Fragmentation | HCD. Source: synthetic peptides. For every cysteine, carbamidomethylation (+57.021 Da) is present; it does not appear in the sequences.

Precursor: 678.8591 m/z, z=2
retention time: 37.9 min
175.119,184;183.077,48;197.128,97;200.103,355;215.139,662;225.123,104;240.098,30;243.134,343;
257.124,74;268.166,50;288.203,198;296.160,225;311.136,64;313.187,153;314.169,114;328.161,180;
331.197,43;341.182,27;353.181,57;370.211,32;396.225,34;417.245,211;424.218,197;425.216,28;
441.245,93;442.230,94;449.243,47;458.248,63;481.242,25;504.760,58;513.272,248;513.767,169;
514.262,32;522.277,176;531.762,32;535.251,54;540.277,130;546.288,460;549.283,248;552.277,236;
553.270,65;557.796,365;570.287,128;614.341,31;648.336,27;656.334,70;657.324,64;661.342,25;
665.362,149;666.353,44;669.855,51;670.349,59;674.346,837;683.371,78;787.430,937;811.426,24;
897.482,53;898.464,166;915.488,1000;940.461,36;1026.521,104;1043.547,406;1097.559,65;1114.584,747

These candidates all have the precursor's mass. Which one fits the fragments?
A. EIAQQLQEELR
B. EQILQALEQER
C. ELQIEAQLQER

Select A (EIAQQLQEELR). Series b and y, matched ions: 19 for A, 4 for B and 5 for C.

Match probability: 0.99
What each peak is: 175.119: y1, 200.103: AQ internal, 215.139: a2, 225.123: b2-H2O, 243.134: b2, 257.124: QQ internal, 288.203: y2, 296.160: b3-H2O, 313.187: IAQ internal, 314.169: b3, 328.161: AQQ internal, 417.245: y3, 424.218: b4-H2O, 441.245: IAQQ internal, 442.230: b4, 449.243: y7-H2O++, 458.248: y7++, 513.272: y8-H2O++, 513.767: y8-NH3++, 522.277: y8++, 546.288: y4, 549.283: y9-NH3++, 552.277: b5-H2O, 557.796: y9++, 570.287: b5, 614.341: y10++, 656.334: y5-H2O, 657.324: y5-NH3, 665.362: b6-H2O, 669.855: prec-H2O++, 670.349: prec-NH3++, 674.346: y5, 683.371: b6, 787.430: y6, 811.426: b7, 897.482: y7-H2O, 898.464: y7-NH3, 915.488: y7, 1026.521: y8-NH3, 1043.547: y8, 1097.559: y9-NH3, 1114.584: y9